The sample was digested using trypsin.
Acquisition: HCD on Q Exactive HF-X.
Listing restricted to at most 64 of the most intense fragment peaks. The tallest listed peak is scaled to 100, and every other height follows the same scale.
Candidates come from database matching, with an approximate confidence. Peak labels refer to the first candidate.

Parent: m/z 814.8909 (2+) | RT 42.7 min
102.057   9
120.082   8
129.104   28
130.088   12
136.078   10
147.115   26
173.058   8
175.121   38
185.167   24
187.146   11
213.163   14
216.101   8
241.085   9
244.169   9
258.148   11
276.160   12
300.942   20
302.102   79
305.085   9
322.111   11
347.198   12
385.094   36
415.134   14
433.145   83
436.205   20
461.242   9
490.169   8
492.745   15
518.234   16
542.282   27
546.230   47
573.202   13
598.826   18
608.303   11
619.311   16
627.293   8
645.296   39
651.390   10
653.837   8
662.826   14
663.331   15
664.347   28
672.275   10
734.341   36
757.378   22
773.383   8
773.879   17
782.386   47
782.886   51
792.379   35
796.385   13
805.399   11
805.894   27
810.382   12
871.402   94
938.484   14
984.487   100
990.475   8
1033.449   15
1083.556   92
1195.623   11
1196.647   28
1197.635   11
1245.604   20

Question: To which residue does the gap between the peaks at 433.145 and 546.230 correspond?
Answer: The spacing of 113.085 matches leucine or isoleucine (L/I), whose residue mass is 113.084.

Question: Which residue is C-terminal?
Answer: Arginine [R].

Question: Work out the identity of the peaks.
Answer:
  102.057 imm(E)
  173.058 b2
  175.121 y1
  185.167 int. IV-CO
  213.163 int. IV
  302.102 b3
  415.134 b4-H2O
  433.145 b4
  436.205 y7²⁺
  492.745 y8²⁺
  518.234 a5
  542.282 y9²⁺
  546.230 b5
  598.826 y10²⁺
  619.311 y5
  627.293 b6-H2O
  645.296 b6
  664.347 y11²⁺
  734.341 y6
  757.378 y13²⁺
  805.894 precursor-H2O²⁺
  871.402 y7
  984.487 y8
  1083.556 y9
  1196.647 y10

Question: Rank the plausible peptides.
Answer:
* DGEMIVIHDETVDR: 0.99

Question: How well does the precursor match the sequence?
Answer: The computed m/z is 814.8829; the error is therefore +9.9 ppm.